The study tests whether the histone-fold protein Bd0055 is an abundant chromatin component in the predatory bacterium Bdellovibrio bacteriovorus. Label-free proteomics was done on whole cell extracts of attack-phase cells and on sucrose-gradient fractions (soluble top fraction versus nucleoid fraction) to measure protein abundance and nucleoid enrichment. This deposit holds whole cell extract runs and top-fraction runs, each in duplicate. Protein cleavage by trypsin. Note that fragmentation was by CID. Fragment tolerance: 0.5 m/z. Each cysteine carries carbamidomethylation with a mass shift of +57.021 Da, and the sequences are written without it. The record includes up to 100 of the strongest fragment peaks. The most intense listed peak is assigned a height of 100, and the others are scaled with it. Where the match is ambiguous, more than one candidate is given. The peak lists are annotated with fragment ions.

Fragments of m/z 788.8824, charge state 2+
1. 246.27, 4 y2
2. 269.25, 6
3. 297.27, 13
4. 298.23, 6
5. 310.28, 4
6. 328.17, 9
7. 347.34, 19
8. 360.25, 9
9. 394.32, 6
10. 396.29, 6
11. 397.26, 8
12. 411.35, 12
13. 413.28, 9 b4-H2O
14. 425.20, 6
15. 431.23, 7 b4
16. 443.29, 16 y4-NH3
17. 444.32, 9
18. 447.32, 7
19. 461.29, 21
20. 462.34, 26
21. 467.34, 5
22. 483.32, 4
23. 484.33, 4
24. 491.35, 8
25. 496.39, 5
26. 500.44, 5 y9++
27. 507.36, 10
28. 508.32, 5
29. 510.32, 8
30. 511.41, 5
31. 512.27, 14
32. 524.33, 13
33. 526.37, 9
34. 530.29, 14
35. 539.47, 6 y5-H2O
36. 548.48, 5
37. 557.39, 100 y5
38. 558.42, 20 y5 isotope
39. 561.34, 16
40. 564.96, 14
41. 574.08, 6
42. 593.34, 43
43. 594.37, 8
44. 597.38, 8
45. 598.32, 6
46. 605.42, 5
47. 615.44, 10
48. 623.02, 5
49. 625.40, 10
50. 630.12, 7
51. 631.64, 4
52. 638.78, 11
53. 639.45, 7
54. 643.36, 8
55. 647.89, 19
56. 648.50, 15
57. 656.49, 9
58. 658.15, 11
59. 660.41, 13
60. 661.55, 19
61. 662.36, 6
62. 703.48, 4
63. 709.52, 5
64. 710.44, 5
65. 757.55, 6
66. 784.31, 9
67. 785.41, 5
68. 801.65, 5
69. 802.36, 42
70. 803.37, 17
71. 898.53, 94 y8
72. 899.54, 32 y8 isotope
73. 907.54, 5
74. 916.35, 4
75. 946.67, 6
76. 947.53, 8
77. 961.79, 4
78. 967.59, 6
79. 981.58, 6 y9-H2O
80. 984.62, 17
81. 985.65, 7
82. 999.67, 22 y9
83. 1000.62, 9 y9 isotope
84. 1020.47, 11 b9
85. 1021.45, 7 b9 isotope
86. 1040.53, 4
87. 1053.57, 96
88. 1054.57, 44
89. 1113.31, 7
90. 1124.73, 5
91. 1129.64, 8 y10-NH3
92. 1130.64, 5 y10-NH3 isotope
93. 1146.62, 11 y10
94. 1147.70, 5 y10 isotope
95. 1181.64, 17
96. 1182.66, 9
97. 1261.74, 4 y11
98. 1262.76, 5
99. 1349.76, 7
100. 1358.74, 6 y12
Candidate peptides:
- FAPDM[Oxidation]TPEDPTIVK [high, 99%]
Elemental formula: C70H109N15O24S; Theoretical neutral mass: 1575.7491 Da; Precursor mass error: +0.8 ppm; Explained intensity: 30%; Backbone bonds with an ion: 7 of 13; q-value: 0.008; Organism: Bdellovibrio bacteriovorus; Measured neutral mass: 1575.750 Da; Order not shown by the fragments: F1-A2, P7-D9, P10-I12, V13-K14